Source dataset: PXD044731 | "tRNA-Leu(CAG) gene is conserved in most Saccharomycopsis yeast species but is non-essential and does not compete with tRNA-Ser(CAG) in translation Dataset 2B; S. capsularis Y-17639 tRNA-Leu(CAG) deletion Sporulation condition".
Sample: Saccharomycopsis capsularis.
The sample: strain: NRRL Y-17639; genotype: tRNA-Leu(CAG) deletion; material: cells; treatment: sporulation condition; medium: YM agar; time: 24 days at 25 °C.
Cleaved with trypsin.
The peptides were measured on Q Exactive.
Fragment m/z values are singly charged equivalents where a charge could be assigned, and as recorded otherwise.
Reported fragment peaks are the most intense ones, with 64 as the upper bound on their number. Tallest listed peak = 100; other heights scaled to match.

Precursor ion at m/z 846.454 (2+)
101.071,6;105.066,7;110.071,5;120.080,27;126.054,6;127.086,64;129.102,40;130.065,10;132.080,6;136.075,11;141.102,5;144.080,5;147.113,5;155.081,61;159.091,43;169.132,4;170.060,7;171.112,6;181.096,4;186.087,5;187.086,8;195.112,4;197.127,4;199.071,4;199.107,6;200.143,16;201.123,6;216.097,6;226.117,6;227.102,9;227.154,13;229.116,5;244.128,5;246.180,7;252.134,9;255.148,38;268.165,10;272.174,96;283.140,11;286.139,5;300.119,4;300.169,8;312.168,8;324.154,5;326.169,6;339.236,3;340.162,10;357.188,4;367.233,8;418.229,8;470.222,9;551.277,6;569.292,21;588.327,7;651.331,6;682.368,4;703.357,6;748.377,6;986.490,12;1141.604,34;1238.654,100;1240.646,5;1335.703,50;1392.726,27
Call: WIGPPPEVIDAVGDKV (0.99)
Modifications: none
Molecular formula: C79H122N18O23
Monoisotopic mass: 1690.8930 Da
Backbone bonds with an ion: 8 of 15
Source protein: Pyruvate carboxylase (DASC09_051060, A0AAV5QSU1)
Position in protein: 124-139
Termini: one end was not made by the enzyme
Order taken from the database: W1-I2, P6-I9, A11-V12, G13-D14, K15-V16
Ions assigned:
127.09: int GP-CO
155.08: int GP
159.09: W immonium
171.11: int IG
195.11: int PP
199.11: int PE-CO
201.12: int EV-CO
227.10: int PE
229.12: int EV
244.13: int DK
246.18: y2
252.13: int GPP
268.17: int IGP
272.17: a2
286.14: int DAV
300.17: b2
324.15: int PPE
326.17: int PEV
357.19: b3
418.23: y4
588.33: y6
651.33: int PPEVID
703.36: y7
1141.60: y11
1238.65: y12
1335.70: y13
1392.73: y14